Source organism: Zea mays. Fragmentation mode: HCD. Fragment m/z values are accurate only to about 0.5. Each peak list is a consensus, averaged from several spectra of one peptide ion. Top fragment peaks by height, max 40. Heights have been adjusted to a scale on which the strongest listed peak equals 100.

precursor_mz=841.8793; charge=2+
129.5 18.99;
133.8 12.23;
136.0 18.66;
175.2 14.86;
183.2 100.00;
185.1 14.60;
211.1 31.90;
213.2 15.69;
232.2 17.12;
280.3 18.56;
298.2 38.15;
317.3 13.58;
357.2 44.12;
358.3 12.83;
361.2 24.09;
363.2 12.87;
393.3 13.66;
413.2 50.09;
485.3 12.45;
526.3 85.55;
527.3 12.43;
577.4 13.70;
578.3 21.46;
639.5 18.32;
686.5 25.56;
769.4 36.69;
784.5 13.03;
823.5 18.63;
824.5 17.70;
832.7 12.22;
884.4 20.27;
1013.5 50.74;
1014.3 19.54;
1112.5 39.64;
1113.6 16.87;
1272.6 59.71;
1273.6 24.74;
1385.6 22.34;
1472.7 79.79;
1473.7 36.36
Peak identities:
175.2: y1
183.2: a2
211.1: b2
232.2: y2
280.3: b3-18
298.2: b3
363.2: y3
393.3: b4-18
526.3: y4
527.3: y4 iso1
769.4: y6
784.5: y13-18(2+)
832.7: prec-18(2+)
884.4: y7
1013.5: y8
1014.3: y8 iso1
1112.5: y9
1113.6: y9 iso1
1272.6: y10
1273.6: y10 iso1
1385.6: y11
1472.7: y12
1473.7: y12 iso1
Candidate peptides:
- PISLC[Carbamidomethyl]VEDQDYMGR (confidence 0.99)
Calculated mass: 1681.7440 Da
Backbone bonds with an ion: 11 of 13
Order not fixed by the main ion series: P1-I2, Q9-D10